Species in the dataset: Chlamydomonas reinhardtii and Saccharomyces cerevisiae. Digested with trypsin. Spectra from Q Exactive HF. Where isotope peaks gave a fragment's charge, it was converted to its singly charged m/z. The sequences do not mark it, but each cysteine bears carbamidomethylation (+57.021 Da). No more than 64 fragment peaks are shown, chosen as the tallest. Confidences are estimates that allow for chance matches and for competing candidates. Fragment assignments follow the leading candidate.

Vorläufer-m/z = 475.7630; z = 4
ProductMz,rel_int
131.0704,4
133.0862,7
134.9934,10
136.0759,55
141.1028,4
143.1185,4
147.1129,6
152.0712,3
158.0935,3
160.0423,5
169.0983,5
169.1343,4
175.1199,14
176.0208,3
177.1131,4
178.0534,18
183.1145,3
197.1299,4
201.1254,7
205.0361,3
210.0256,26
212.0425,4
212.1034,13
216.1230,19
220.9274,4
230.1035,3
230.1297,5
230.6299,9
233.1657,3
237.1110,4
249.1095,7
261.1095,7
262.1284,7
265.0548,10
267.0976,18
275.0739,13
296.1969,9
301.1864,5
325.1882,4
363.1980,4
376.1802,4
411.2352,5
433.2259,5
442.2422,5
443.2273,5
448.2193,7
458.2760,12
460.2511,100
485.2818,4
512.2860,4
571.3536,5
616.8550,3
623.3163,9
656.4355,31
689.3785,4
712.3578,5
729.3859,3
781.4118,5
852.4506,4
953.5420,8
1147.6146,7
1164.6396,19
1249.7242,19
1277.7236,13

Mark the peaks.
y_1+ (175.1199) | y_3+ (363.1980) | y_4+ (460.2511) | y_4++ (230.6299) | y_5+ (623.3163) | b_5+ (411.2352) | b_6+ (512.2860) | b_8+ (712.3578) | b_10+ (953.5420) | b_12+ (1164.6396) | b_13+ (1277.7236) | y_1-NH3+ (158.0935) | y_4-H2O+ (442.2422) | y_4-NH3+ (443.2273) | b_2-NH3+ (169.0983) | b_12-NH3+ (1147.6146) | a_13+ (1249.7242) | internal PN (212.1034) | internal LPN (325.1882) | immonium Y (136.0759)

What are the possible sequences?
KGGPATAEKLPNIYPSTR (0.99)

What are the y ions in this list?
y1, y3, y4 and y5.

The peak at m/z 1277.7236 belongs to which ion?
Peak at m/z 1277.7236, assigned b_13+: the first 13 residues (KGGPATAEKLPNI), charge 1+.

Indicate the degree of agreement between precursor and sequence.
Expected m/z 475.7626; deviation +0.8 ppm.

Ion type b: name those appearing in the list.
b5, b6, b8, b10, b12 and b13.